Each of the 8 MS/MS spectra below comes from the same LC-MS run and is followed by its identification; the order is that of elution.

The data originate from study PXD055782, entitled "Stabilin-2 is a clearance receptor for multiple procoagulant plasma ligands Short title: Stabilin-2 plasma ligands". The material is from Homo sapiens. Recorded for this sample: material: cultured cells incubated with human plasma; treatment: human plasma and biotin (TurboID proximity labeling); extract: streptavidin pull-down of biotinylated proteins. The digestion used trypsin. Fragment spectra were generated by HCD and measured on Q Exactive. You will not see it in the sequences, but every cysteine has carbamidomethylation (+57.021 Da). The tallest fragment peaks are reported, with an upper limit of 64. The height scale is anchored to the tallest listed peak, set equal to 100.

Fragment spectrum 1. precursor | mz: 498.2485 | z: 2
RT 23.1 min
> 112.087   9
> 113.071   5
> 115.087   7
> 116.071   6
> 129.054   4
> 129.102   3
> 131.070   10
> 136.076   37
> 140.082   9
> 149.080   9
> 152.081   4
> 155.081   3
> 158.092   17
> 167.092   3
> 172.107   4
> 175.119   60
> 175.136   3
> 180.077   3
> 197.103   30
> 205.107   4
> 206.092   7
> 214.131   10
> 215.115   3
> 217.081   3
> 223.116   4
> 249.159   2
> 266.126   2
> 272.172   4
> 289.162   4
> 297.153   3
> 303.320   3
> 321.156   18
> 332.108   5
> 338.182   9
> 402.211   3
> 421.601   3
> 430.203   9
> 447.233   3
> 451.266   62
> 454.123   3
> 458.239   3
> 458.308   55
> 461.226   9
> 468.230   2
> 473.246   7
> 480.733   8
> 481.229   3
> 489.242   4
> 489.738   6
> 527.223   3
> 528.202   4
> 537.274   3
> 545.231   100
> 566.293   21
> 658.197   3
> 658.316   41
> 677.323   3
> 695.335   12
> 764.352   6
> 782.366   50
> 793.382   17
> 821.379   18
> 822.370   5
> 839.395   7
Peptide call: GRSEDIYR, probability 99%
Chemical formula: C41H66N14O15
Precursor mass error: -0.8 ppm
Backbone bonds with an ion: 6 of 7
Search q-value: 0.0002
Taxon: Homo sapiens
Identified fragments: y1 = 175.119, y2 = 338.182, y3 = 451.266, y4 = 566.293, y5 = 695.335, y6 = 782.366, b2 = 214.131, b4 = 430.203, b5 = 545.231, b6 = 658.316, b7 = 821.379, y1-NH3 = 158.092, y2-NH3 = 321.156, y5-H2O = 677.323, y6-H2O = 764.352, y7-NH3^2 = 461.226, b2-NH3 = 197.103, b5-H2O = 527.223, b5-NH3 = 528.202, a4 = 402.211, a7 = 793.382, precursor-H2O^2 = 489.242, precursor-NH3^2 = 489.738, internal SE = 217.081, internal SED = 332.108, imm. R-NH3 = 112.087, imm. Y = 136.076

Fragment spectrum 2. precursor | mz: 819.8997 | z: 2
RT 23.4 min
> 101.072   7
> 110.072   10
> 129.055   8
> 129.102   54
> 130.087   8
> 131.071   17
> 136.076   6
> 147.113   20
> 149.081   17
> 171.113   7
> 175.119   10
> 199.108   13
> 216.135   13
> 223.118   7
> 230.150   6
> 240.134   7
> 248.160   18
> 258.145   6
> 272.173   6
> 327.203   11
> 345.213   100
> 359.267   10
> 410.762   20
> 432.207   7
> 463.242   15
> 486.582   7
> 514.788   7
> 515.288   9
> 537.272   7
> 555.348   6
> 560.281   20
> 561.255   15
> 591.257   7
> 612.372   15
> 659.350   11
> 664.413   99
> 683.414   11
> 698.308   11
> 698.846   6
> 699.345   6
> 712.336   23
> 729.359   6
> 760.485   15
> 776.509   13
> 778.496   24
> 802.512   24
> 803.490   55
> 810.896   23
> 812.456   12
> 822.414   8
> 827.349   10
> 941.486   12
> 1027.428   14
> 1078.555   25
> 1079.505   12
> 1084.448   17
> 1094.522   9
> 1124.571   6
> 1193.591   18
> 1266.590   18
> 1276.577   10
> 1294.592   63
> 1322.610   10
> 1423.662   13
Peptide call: SKTEDHEEAGPLPTK, probability 99%
Chemical formula: C69H111N19O27
Precursor mass error: -2.9 ppm
Backbone bonds with an ion: 13 of 14
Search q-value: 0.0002
Taxon: Homo sapiens
Identified fragments: y1 = 147.113, y2 = 248.160, y3 = 345.213, y5 = 555.348, y6 = 612.372, y7 = 683.414, y8 = 812.456, y9 = 941.486, y10 = 1078.555, y11 = 1193.591, y12 = 1322.610, y13 = 1423.662, y13^2 = 712.336, b2 = 216.135, b5 = 561.255, b6 = 698.308, b7 = 827.349, b9 = 1027.428, b10 = 1084.448, b11^2 = 591.257, b12 = 1294.592, y1-H2O = 129.102, y1-NH3 = 130.087, y2-H2O = 230.150, y3-H2O = 327.203, b2-NH3 = 199.108, b12-H2O = 1276.577, a12 = 1266.590, precursor-H2O^2 = 810.896, imm. H = 110.072

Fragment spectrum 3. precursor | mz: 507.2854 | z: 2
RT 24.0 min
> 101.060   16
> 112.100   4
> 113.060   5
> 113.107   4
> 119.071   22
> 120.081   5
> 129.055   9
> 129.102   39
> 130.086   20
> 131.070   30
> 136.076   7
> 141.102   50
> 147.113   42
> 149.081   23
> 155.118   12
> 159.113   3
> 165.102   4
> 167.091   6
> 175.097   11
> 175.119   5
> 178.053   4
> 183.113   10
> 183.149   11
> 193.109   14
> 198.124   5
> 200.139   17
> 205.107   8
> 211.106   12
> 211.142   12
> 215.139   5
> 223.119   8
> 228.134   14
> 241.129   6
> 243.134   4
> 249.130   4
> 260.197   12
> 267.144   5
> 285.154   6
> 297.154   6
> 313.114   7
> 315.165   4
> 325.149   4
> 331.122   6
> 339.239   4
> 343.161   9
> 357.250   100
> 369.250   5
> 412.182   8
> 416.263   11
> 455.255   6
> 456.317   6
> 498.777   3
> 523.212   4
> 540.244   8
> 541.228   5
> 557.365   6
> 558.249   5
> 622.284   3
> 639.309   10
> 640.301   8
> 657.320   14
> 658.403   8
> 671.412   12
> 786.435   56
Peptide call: INSAPSSPIK, probability 98%
Chemical formula: C44H76N12O15
Precursor mass error: +0.9 ppm
Backbone bonds with an ion: 5 of 9
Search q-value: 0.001
Taxon: Homo sapiens
Identified fragments: y1 = 147.113, y2 = 260.197, y3 = 357.250, y8 = 786.435, b2 = 228.134, b3 = 315.165, b7 = 657.320, y1-H2O = 129.102, y1-NH3 = 130.086, y3-H2O = 339.239, b2-NH3 = 211.106, b3-H2O = 297.154, b7-H2O = 639.309, a2 = 200.139, precursor-NH3^2 = 498.777, internal PI-CO = 183.149, internal PI = 211.142, internal SAPS = 343.161

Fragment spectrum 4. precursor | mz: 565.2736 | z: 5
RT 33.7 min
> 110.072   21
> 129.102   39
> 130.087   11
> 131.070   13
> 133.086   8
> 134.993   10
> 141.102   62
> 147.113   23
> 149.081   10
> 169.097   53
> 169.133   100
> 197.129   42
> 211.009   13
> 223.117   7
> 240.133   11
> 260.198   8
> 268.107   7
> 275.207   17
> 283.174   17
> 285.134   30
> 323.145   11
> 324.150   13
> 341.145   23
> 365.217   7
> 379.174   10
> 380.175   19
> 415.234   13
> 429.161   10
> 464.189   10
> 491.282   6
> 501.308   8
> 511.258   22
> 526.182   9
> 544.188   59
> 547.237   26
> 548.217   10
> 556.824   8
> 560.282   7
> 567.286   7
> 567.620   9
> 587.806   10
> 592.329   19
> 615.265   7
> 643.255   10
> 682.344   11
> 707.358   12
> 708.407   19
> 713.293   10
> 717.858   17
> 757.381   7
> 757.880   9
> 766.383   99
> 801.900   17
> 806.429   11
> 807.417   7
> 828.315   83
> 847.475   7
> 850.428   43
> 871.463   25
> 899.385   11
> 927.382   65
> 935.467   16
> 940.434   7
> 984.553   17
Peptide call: FHPDTDDVPVPAPAGDQKEVDTSEKK, probability 99%
Chemical formula: C122H188N32O45
Precursor mass error: -3.2 ppm
Backbone bonds with an ion: 16 of 25
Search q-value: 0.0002
Taxon: Homo sapiens
Identified fragments: y1 = 147.113, y2 = 275.207, y4 = 491.282, y5 = 592.329, y6 = 707.358, y7 = 806.429, y8 = 935.467, y12^2 = 682.344, y13^2 = 717.858, y14^2 = 766.383, y14^3 = 511.258, y15^2 = 801.900, y16^2 = 850.428, y16^3 = 567.286, b2 = 285.134, b6 = 713.293, b7 = 828.315, b8 = 927.382, y1-H2O = 129.102, y1-NH3 = 130.087, y10-NH3^2 = 587.806, y14-H2O^2 = 757.381, a8 = 899.385, internal PA-CO = 141.102, internal PA = 169.097, internal VP-CO = 169.133, internal VP = 197.129, internal APA = 240.133, internal PAGD = 341.145, internal PVPA = 365.217, internal PDTD = 429.161, internal PDTDD = 544.188, internal PDTDDV = 643.255, imm. H = 110.072, y16^3+i = 567.620, y14-H2O^2+i = 757.880

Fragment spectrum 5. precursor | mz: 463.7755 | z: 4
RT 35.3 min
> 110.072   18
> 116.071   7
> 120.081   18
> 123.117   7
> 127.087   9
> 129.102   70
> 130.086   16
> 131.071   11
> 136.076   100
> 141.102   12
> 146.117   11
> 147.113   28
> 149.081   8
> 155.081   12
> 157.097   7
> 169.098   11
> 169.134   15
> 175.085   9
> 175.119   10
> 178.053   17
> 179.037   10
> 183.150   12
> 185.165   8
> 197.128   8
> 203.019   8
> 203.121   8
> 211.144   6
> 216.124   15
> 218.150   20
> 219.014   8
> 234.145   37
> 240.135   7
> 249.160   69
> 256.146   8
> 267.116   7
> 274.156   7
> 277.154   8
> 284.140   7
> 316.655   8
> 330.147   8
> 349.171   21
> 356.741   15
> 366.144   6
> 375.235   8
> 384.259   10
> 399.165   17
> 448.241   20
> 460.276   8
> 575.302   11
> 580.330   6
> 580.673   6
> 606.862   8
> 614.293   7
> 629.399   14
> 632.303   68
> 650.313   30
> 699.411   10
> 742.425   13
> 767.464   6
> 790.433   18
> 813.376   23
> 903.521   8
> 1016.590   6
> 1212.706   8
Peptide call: LPATEKPVLLSKDIEAK, probability 99%
Chemical formula: C84H146N20O26
Precursor mass error: +0.6 ppm
Backbone bonds with an ion: 10 of 16
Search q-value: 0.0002
Taxon: Homo sapiens
Identified fragments: y1 = 147.113, y2 = 218.150, y4 = 460.276, y5 = 575.302, y7 = 790.433, y8 = 903.521, y9 = 1016.590, y11 = 1212.706, y11^2 = 606.862, y16^3 = 580.330, b2 = 211.144, y1-H2O = 129.102, y1-NH3 = 130.086, a2 = 183.150

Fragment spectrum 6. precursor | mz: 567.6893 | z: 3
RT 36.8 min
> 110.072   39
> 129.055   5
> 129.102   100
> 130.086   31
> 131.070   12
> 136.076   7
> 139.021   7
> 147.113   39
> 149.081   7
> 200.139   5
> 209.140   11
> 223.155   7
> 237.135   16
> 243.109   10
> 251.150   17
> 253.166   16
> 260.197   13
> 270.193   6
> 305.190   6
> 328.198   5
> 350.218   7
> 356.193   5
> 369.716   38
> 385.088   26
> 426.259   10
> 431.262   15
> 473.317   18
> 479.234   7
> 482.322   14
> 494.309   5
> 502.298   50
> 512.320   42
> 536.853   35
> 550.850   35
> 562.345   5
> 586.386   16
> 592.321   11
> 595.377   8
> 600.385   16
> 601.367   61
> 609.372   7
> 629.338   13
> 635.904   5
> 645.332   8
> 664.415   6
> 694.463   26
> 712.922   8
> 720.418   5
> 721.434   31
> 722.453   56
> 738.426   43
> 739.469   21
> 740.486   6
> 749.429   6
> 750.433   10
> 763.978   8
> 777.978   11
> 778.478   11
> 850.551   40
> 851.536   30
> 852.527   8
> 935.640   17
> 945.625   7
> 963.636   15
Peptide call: LRLEPLKLHVAGNLK, probability 99%
Chemical formula: C78H137N23O19
Precursor mass error: -0.0 ppm
Backbone bonds with an ion: 12 of 14
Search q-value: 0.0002
Taxon: Homo sapiens
Identified fragments: y1 = 147.113, y2 = 260.197, y4 = 431.262, y5 = 502.298, y6 = 601.367, y7 = 738.426, y7^2 = 369.716, y8^2 = 426.259, y11^2 = 595.377, b2 = 270.193, b4 = 512.320, b5 = 609.372, b5^2 = 305.190, b6 = 722.453, b7 = 850.551, b8 = 963.636, b8^2 = 482.322, b9^2 = 550.850, b10^2 = 600.385, b11^2 = 635.904, b12^2 = 664.415, b13^2 = 721.434, b14^2 = 777.978, y1-H2O = 129.102, y1-NH3 = 130.086, b2-NH3 = 253.166, b4-H2O = 494.309, b8-H2O = 945.625, b8-H2O^2 = 473.317, b13-NH3^2 = 712.922, a6 = 694.463, a8 = 935.640, internal HV-CO = 209.140, internal LH-CO = 223.155, internal HV = 237.135, internal AGN = 243.109, internal LH = 251.150, internal LHV = 350.218, internal AGNL = 356.193, imm. H = 110.072, b14^2+i = 778.478

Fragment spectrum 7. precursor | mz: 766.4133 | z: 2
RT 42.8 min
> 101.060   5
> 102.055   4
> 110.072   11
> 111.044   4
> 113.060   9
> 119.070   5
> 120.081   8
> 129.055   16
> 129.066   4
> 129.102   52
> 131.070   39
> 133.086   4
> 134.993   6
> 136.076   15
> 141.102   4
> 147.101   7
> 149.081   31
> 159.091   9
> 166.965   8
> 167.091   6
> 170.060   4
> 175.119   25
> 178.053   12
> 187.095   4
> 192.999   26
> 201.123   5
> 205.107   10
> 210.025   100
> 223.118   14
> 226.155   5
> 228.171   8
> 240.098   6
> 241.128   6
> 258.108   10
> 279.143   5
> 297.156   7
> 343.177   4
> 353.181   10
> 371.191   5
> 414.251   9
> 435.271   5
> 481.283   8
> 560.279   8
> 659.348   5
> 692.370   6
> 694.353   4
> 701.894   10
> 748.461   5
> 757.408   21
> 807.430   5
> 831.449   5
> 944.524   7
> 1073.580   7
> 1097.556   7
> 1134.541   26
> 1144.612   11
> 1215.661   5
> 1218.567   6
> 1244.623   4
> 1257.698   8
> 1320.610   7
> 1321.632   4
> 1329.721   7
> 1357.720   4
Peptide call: EQLAELRQEFLR, probability 99%
Chemical formula: C67H110N20O21
Precursor mass error: -2.2 ppm
Backbone bonds with an ion: 8 of 11
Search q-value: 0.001
Taxon: Homo sapiens
Identified fragments: y1 = 175.119, y3 = 435.271, y5 = 692.370, y7^2 = 481.283, y11^2 = 701.894, b2 = 258.108, b3 = 371.191, b9 = 1097.556, b10 = 1244.623, b11 = 1357.720, y6-NH3 = 831.449, y7-NH3 = 944.524, y8-NH3 = 1073.580, y9-NH3 = 1144.612, y10-NH3 = 1257.698, b2-H2O = 240.098, b3-H2O = 353.181, a1 = 102.055, a11 = 1329.721, precursor-H2O^2 = 757.408, imm. F = 120.081

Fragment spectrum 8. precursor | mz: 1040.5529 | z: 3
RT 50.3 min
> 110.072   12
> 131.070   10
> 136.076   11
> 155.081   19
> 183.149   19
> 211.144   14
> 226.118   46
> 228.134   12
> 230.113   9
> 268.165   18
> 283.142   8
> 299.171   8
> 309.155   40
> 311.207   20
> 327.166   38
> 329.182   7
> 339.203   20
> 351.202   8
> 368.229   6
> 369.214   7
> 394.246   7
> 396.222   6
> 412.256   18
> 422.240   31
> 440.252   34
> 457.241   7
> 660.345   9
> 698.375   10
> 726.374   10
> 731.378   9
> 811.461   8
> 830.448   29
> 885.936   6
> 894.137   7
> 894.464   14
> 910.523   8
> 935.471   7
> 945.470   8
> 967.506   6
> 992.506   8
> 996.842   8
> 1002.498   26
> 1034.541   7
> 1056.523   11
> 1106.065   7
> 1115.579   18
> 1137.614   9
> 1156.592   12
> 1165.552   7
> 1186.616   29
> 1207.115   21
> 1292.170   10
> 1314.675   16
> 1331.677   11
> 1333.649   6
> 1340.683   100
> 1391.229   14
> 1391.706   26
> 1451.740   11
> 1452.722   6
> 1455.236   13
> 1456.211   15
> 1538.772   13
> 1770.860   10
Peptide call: LPGATPGLTTVEIVTMSHQALGDVAGRGNEK, probability 90%
Chemical formula: C133H223N39O45S
Precursor mass error: +9.2 ppm
Backbone bonds with an ion: 22 of 30
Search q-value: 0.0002
Taxon: Homo sapiens
Identified fragments: y6 = 660.345, y7 = 731.378, y8 = 830.448, y9 = 945.470, y10 = 1002.498, y11 = 1115.579, y12 = 1186.616, y13 = 1314.675, y14 = 1451.740, y14^2 = 726.374, y15 = 1538.772, y17 = 1770.860, y17^2 = 885.936, y18^2 = 935.471, y20^2 = 1056.523, y21^2 = 1106.065, y22^2 = 1156.592, y23^2 = 1207.115, y25^2 = 1292.170, y26^2 = 1340.683, y27^2 = 1391.229, y29^2 = 1455.236, b2 = 211.144, b3 = 268.165, b4 = 339.203, b5 = 440.252, b12 = 1137.614, b19^2 = 967.506, y26-H2O^2 = 1331.677, b5-H2O = 422.240, b18-H2O^2 = 894.464, a2 = 183.149, a4 = 311.207, a5 = 412.256, precursor-H2O^3 = 1034.541, internal PG = 155.081, internal PGA = 226.118, internal VAG = 228.134, internal GAT = 230.113, internal PGAT = 327.166, internal TPGL = 369.214, imm. H = 110.072